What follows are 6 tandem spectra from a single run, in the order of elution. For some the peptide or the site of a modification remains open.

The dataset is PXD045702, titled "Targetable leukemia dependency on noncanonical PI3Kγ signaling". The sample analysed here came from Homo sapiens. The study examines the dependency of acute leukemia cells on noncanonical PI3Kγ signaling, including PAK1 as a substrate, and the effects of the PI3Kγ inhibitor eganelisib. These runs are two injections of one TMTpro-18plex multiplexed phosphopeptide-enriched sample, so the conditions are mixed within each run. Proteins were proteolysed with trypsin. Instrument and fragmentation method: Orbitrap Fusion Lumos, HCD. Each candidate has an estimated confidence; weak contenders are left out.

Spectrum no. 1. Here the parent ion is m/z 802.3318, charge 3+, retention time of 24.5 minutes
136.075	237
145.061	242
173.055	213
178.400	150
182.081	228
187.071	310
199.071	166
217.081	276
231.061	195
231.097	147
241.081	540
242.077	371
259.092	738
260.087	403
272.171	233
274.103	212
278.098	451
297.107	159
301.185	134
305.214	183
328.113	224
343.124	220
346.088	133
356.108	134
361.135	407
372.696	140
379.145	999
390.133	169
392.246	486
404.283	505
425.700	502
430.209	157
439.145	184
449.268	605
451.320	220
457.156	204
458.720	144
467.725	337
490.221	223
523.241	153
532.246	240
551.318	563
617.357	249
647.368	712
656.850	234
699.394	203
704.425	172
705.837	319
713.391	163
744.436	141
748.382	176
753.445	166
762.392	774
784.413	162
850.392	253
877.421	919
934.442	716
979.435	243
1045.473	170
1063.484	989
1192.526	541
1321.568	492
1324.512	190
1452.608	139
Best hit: [+304.2071]-SGPTDDGEEEMEEDTVTN[+0.9840]GS picked at isotope +1
Confidence: probable, 90%
Other contenders: none found
Elemental formula: C88[13C]7H147N21[15N]2O47S
Share of listed intensity explained: 59%
Source protein: U2 small nuclear ribonucleoprotein A' (SNRPA1, P09661)
Organism: Homo sapiens
Precursor neutral mass: 2403.974 Da (M+1 peak)
Explained peaks: 145.061 y(2)-H2O, 173.055 internal-DG, 187.071 internal-GE, 199.071 internal-TD-H2O, 217.081 internal-TD, 231.061 internal-DD, 231.097 internal-EE-CO, 241.081 internal-EE-H2O, 259.092 internal-EE, 260.087 y(3)-H2O, 274.103 internal-TN[+0.9840]G, 278.098 y(3), 305.214 tag ion, 361.135 y(4)-H2O, 379.145 y(4), 390.133 internal-EEM, 392.246 b(1), 449.268 b(2), 647.368 b(4), 762.392 b(5), 877.421 b(6), 934.442 b(7), 1045.473 b(8)-H2O, 1063.484 b(8), 1192.526 b(9), 1321.568 b(10), 1452.608 b(11)

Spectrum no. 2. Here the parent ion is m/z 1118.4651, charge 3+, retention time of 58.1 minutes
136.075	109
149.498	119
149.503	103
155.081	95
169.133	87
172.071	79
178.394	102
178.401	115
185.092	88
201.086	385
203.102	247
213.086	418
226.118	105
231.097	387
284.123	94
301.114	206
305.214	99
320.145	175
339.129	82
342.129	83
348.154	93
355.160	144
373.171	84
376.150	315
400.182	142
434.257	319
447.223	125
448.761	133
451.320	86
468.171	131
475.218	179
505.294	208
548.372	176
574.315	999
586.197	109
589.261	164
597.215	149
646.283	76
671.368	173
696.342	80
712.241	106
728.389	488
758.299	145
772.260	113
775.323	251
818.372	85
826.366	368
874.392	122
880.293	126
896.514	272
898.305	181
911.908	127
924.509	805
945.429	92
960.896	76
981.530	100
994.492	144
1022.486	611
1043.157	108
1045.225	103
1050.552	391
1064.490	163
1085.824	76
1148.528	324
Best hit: [+304.2071]-EAS[+79.9663]PGPVGS[+79.9663]PDEEDGEPDYVNGEVAATEA picked at isotope +1
Confidence: likely, 75%
Other contenders: [+304.2071]-EAS[+79.9663]PGPVGS[+79.9663]PDEEDGEPDYVN[+0.9840]GEVAATEA (unlikely, 15%)
The extra dalton could be deamidation or an isotope peak.
Source protein: Linker for activation of T-cells family member 2 (LAT2, Q9GZY6)
Organism: Homo sapiens
Precursor neutral mass: 3352.373 Da (M+1 peak)
Explained peaks under the best match: 136.075 immonium Y, 155.081 internal-PG, 172.071 internal-NG, 185.092 internal-PD-CO, 201.086 y(2)-H2O, 203.102 internal-TE-CO, 213.086 internal-PD, 231.097 internal-TE, 284.123 internal-GEP, 301.114 internal-NGE, 305.214 tag ion, 320.145 y(3), 342.129 internal-PDE, 373.171 y(4)-H2O, 376.150 internal-PDY, 400.182 internal-VNGE, 434.257 b(1), 475.218 internal-PDYV, 505.294 b(2), 574.315 b(3)-H3PO4, 586.197 internal-PDEED, 589.261 internal-PDYVN, 646.283 internal-PDYVNG, 671.368 b(4)-H3PO4, 728.389 b(5)-H3PO4, 826.366 b(5), 924.509 b(7)-H3PO4, 981.530 b(8)-H3PO4, 994.492 a(7), 1022.486 b(7), 1148.528 b(9)-H3PO4

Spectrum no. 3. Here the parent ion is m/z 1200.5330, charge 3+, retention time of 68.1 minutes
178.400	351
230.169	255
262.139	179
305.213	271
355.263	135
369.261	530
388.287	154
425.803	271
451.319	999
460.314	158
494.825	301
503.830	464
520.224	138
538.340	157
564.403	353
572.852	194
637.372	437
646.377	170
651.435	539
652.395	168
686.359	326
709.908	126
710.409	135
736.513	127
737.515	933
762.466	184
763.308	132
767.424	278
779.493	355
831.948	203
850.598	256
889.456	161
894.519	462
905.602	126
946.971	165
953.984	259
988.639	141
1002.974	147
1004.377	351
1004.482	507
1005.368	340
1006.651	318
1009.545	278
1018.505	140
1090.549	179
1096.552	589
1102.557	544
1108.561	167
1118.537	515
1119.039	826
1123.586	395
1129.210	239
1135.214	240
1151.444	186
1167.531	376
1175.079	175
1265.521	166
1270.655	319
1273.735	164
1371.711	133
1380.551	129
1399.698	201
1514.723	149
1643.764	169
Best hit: [+304.2071]-K[+304.2071]LS[+79.9663]SS[+79.9663]S[+79.9663]EPYEEDEFNDDQSIK[+304.2071]
Confidence: unlikely, 35%
Other contenders: [+304.2071]-K[+304.2071]LS[+79.9663]SSS[+79.9663]EPY[+79.9663]EEDEFNDDQSIK[+304.2071] (unlikely, 20%); [+304.2071]-K[+304.2071]LSS[+79.9663]S[+79.9663]S[+79.9663]EPYEEDEFNDDQSIK[+304.2071] (unlikely, 15%); [+304.2071]-K[+304.2071]LSS[+79.9663]SS[+79.9663]EPY[+79.9663]EEDEFNDDQSIK[+304.2071] (unlikely, 10%); something else (unlikely, 20%)
The fragments leave the site open.
Source protein: SWI/SNF-related matrix-associated actin-dependent regulator of chromatin subfamily A containing DEAD/H box 1 (SMARCAD1, Q9H4L7)
Organism: Homo sapiens
Precursor neutral mass: 3598.577 Da
Explained peaks under the best match: 305.213 tag ion, 369.261 b(1) 2+, 425.803 b(2) 2+, 451.319 y(1), 460.314 b(3)-H3PO4 2+, 503.830 b(4)-H3PO4 2+, 564.403 y(2), 651.435 y(3), 737.515 b(1), 762.466 y(4)-NH3, 779.493 y(4), 850.598 b(2), 894.519 y(5), 1006.651 b(4)-H3PO4, 1009.545 y(6), 1123.586 y(7), 1270.655 y(8), 1399.698 y(9), 1514.723 y(10), 1643.764 y(11)

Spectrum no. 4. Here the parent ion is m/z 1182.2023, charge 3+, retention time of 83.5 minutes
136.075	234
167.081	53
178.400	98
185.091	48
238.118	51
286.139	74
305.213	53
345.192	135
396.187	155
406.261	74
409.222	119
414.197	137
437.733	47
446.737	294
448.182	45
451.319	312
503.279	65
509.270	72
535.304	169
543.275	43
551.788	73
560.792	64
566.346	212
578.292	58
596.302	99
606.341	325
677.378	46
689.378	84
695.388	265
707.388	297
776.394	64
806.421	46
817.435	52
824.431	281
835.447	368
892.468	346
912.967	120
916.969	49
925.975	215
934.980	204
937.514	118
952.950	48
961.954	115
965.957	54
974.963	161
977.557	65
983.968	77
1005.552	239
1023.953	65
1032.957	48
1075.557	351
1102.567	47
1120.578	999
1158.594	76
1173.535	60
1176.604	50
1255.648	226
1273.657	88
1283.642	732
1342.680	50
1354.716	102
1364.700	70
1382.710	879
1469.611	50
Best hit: [+304.2071]-TEATQGLDYVPSAGTIS[+79.9663]PTS[+79.9663]S[+79.9663]LEEDK[+304.2071]
Confidence: likely, 70%
Other contenders: [+304.2071]-TEATQGLDYVPS[+79.9663]AGTISPTS[+79.9663]S[+79.9663]LEEDK[+304.2071] (unlikely, 10%); [+304.2071]-TEATQGLDYVPSAGT[+79.9663]ISPTS[+79.9663]S[+79.9663]LEEDK[+304.2071] (unlikely, 5%)
The fragments leave the site open.
Source protein: Microtubule-associated protein 1A (MAP1A, P78559)
Organism: Homo sapiens
Precursor neutral mass: 3543.585 Da
Explained peaks under the best match: 136.075 immonium Y, 167.081 internal-PS-H2O, 185.091 internal-PS, 286.139 internal-GLD, 305.213 tag ion, 406.261 b(1), 414.197 internal-QGLD, 451.319 y(1), 535.304 b(2), 566.346 y(2), 606.341 b(3), 677.378 y(3)-H2O, 689.378 b(4)-H2O, 695.388 y(3), 707.388 b(4), 806.421 y(4)-H2O, 817.435 b(5)-H2O, 824.431 y(4), 835.447 b(5), 892.468 b(6), 937.514 y(5), 977.557 a(7), 1005.552 b(7), 1032.957 y(16)-H3PO4 2+, 1102.567 b(8)-H2O, 1120.578 b(8), 1173.535 y(7)-H3PO4, 1255.648 a(9), 1283.642 b(9), 1354.716 a(10), 1364.700 b(10)-H2O, 1382.710 b(10), 1469.611 y(9)

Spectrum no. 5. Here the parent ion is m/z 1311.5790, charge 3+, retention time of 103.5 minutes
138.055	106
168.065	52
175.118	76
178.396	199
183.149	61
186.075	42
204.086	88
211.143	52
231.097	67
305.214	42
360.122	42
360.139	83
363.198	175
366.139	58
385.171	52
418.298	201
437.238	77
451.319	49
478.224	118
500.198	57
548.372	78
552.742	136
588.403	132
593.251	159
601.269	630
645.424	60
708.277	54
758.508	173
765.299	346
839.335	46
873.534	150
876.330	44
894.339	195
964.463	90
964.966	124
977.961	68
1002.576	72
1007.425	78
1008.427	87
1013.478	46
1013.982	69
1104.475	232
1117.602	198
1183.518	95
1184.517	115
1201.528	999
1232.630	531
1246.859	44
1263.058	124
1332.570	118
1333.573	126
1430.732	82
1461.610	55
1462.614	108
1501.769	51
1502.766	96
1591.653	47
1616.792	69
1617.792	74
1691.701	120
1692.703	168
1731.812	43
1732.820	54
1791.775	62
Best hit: [+304.2071]-LGLGIDEDDPTADDTS[+79.9663]AAVTEEMPPLEGDDDTSR picked at isotope +1
Confidence: likely, 70%
Other contenders: [+304.2071]-LGLGIDEDDPTADDT[+79.9663]SAAVTEEMPPLEGDDDTSR picked at isotope +1 (unlikely, 25%)
The fragments leave the site open.
Source protein: Heat shock protein HSP 90-alpha (HSP90AA1, P07900)
Organism: Homo sapiens
Precursor neutral mass: 3931.715 Da (M+1 peak)
Explained peaks under the best match: 175.118 y(1), 183.149 internal-PL-CO, 211.143 internal-PL, 231.097 internal-TE, 305.214 tag ion, 360.139 internal-TEE, 363.198 y(3), 385.171 internal-DPTA, 418.298 b(1), 437.238 internal-PPLE, 478.224 y(4), 500.198 internal-PTADD, 552.742 y(10) 2+, 588.403 b(3), 593.251 y(5), 601.269 y(11) 2+, 645.424 b(4), 708.277 y(6), 758.508 b(5), 765.299 y(7), 873.534 b(6), 876.330 y(8)-H2O, 894.339 y(8), 1002.576 b(7), 1007.425 y(9), 1008.427 y(9) 13C, 1104.475 y(10), 1117.602 b(8), 1183.518 y(11)-H2O, 1184.517 y(11)-H2O 13C, 1201.528 y(11), 1232.630 b(9), 1332.570 y(12), 1333.573 y(12) 13C, 1430.732 b(11), 1461.610 y(13), 1462.614 y(13) 13C, 1501.769 b(12), 1502.766 b(12) 13C, 1616.792 b(13), 1617.792 b(13) 13C, 1691.701 y(15), 1692.703 y(15) 13C, 1731.812 b(14), 1732.820 b(14) 13C

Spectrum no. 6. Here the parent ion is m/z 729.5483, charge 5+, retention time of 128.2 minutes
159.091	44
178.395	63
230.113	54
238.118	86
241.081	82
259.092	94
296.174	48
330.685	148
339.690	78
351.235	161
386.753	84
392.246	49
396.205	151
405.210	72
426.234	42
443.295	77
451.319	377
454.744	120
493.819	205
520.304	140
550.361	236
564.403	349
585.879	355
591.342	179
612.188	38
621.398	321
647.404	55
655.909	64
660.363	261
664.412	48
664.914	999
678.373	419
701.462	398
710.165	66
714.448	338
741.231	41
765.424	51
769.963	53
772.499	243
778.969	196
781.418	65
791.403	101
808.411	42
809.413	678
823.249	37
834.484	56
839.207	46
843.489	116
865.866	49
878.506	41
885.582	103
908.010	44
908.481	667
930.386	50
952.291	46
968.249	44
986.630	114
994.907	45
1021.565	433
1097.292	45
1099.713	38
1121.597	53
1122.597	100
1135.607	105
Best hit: [+304.2071]-SQASMVINS[+79.9663]DT[+79.9663]DDEEEVSAALTLAHLK[+304.2071] picked at isotope +1
Confidence: confident, 99%
Other contenders: none found
Elemental formula: C135[13C]14H248N34[15N]4O60P2S
Share of listed intensity explained: 82%
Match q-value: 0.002
Source protein: Mediator of DNA damage checkpoint protein 1 (MDC1, Q14676)
Organism: Homo sapiens
Precursor neutral mass: 3642.705 Da (M+1 peak)
Explained peaks: 230.113 internal-SAA, 241.081 internal-EE-H2O, 259.092 internal-EE, 351.235 y(3) 2+, 386.753 y(4) 2+, 392.246 b(1), 443.295 y(5) 2+, 451.319 y(1), 493.819 y(6) 2+, 520.304 b(2), 550.361 y(7) 2+, 564.403 y(2), 585.879 y(8) 2+, 591.342 b(3), 621.398 y(9) 2+, 655.909 y(10)-H2O 2+, 660.363 b(4)-H2O, 664.914 y(10) 2+, 678.373 b(4), 701.462 y(3), 714.448 y(11) 2+, 769.963 y(12)-H2O 2+, 772.499 y(4), 778.969 y(12) 2+, 781.418 a(5), 791.403 b(5)-H2O, 809.413 b(5), 834.484 y(13)-H2O 2+, 843.489 y(13) 2+, 885.582 y(5), 908.010 y(14) 2+, 908.481 b(6), 986.630 y(6), 1021.565 b(7), 1099.713 y(7), 1135.607 b(8)